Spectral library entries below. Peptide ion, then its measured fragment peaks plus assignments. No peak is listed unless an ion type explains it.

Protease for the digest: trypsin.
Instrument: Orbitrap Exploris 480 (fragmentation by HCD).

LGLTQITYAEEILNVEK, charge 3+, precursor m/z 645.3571
101.0706 333 imm(Q)
102.0545 691 imm(E)
129.1017 644 y1-H2O+
130.0862 211 y1-NH3+
136.0749 999 imm(Y)
143.1172 755 a2+
147.1123 553 y1+
171.1118 402 b2+
489.2656 366 y4+
496.2750 193 b5-NH3+
602.3511 527 y5+
709.4188 187 b7-H2O+
715.4393 380 y6+
844.4731 430 y7+
910.9861 269 y16++
961.5305 242 b9+
973.5203 339 y8+
1044.5513 284 y9+
P(correct): 99%

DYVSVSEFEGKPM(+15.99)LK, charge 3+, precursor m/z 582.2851
102.0548 87 imm(E)
104.0526 55 imm(M)
120.0806 168 imm(F)
129.1021 252 y1-H2O+
130.0863 55 y1-NH3+
136.0755 606 imm(Y)
147.1125 127 y1+
251.1021 999 a2+
260.1967 39 y2+
279.0969 345 b2+
440.2867 43 y4-CH4SO+
504.2849 172 y4+
591.2967 184 y10++
640.8307 73 y11++
652.3471 66 y12-CH4SO++
684.3458 235 y12++
689.4019 125 y6+
701.8812 40 y13-CH4SO++
733.8801 116 y13++
818.4439 115 y7+
965.5107 147 y8+
1094.5588 43 y9+
1117.5844 54 y10-CH4SO+
1181.5848 127 y10+
P(correct): 99%

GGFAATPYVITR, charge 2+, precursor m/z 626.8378
120.0806 796 imm(F)
136.0756 84 imm(Y)
175.1196 78 y1+
244.1298 29 int(AAT)
262.1182 403 b3+
276.1668 37 y2+
305.1601 105 a4+
333.1555 160 b4+
360.1942 54 int(PYV)
374.7211 69 y6++
376.1973 97 a5+
389.2499 56 y3+
404.1910 71 b5+
416.2433 32 y7-H2O++
425.2444 30 y7++
451.7576 53 y8-H2O++
477.2484 42 a6+
505.2413 41 b6+
617.8368 62 parent-H2O++
651.3854 45 y5+
731.4134 31 y6-NH3+
748.4337 999 y6+
849.4802 471 y7+
902.5090 124 y8-H2O+
920.5191 495 y8+
973.5475 51 y9-H2O+
991.5567 190 y9+
P(correct): 99%

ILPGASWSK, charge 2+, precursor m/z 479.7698
129.1022 258 y1-H2O+
130.0865 91 y1-NH3+
147.1125 163 y1+
199.1801 303 a2+
226.1186 43 int(PGA)
227.1742 82 b2+
366.6870 661 y7++
423.2276 274 y8++
507.2569 38 y4+
635.3151 148 y6+
732.3660 406 y7+
827.4392 64 y8-H2O+
828.4169 119 y8-NH3+
845.4467 999 y8+
P(correct): 95%

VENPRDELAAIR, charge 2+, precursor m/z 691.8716
102.0550 35 imm(E)
158.0921 79 y1-NH3+
175.1186 829 y1+
185.1284 37 int(LA)
201.1229 184 a2+
229.1177 234 b2+
244.0917 35 int(EN)
271.1758 133 y2-NH3+
288.2015 44 y2+
342.2113 73 y3-NH3+
343.1607 91 b3+
359.2408 46 y3+
430.2755 71 y4+
512.2811 232 y9-NH3++
520.7957 368 y9++
543.3609 188 y5+
548.2762 42 b10++
569.3045 268 y10-NH3++
577.8165 999 y10++
596.3137 42 b5+
642.3413 34 y11++
672.4021 254 y6+
682.8665 157 parent-H2O++
683.3620 321 parent-NH3++
711.3397 219 b6+
769.4200 46 y7-H2O+
787.4310 167 y7+
840.3818 159 b7+
926.5054 40 y8-NH3+
953.4626 60 b8+
1023.5562 311 y9-NH3+
1067.5398 47 a10+
1095.5419 437 b10+
1137.6052 142 y10-NH3+
1180.6237 172 a11+
1208.6245 418 b11+
1266.6440 34 y11-NH3+
P(correct): 99%

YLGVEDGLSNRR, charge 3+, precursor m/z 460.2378
102.0548 52 imm(E)
112.0871 18 imm(R-NH3)
129.1021 233 int(GV-CO)
136.0755 655 imm(Y)
157.0961 35 int(GV)
173.1288 27 int(LS-CO)
175.1197 65 y1+
183.1127 105 int(LS-H2O)
201.1232 96 int(LS)
240.1349 16 int(GLS-H2O)
249.1593 358 a2+
258.1453 19 int(GLS)
277.1542 70 b2+
351.7032 262 y6++
409.2173 46 y7++
473.7372 70 y8++
515.2675 30 y4-NH3+
523.2750 43 y9++
551.7828 999 y10++
608.3250 247 y11++
929.4501 21 y8-NH3+
946.4663 22 y8+
P(correct): 90%
Other candidates: YIGVEDGLSNRR [10%]